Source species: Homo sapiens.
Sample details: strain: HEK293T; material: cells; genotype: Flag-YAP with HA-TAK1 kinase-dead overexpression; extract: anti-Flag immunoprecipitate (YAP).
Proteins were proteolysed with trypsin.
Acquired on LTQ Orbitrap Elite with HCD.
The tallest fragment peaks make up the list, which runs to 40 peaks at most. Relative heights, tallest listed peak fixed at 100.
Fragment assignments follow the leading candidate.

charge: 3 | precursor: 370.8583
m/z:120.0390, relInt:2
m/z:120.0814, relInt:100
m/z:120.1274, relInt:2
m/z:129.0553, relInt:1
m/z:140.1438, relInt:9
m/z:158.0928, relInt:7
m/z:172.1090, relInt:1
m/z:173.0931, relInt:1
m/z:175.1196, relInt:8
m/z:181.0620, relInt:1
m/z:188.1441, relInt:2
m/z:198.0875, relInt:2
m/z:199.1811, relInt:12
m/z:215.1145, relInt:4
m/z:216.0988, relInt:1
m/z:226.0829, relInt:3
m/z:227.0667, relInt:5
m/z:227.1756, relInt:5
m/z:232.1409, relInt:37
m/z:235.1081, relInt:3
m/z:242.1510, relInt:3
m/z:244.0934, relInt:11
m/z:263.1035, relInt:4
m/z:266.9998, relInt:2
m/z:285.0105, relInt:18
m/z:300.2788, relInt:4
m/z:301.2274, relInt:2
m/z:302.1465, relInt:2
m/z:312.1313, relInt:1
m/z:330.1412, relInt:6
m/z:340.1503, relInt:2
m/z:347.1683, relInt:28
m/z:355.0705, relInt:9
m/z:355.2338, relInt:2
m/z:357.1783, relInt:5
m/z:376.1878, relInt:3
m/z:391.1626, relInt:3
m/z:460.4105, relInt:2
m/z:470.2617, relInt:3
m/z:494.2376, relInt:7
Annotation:
  175.1196 y1
  232.1409 y2
  347.1683 y3
  494.2376 y4
  227.1756 b2
  355.2338 b3
  470.2617 b4
  158.0928 y1-NH3
  215.1145 y2-NH3
  330.1412 y3-NH3
  199.1811 a2
  216.0988 int QD-CO
  235.1081 int DF-CO
  242.1510 int LQ
  244.0934 int QD
  263.1035 int DF
  357.1783 int LQD
  391.1626 int QDF
  120.0814 imm. F
First choice: LLQDFFN[+0.9840]GR (99%)
PTMs: deamidation on N7; Monoisotopic mass: 1109.5506 Da; Error: +2.3 ppm; Share of listed intensity explained: 77%; Backbone bonds with an ion: 7 of 8; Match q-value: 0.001; Protein match: Heat shock 70 kDa protein 1A (HSPA1A, P0DMV8); Location: 349-357; Stretches of unproven order: none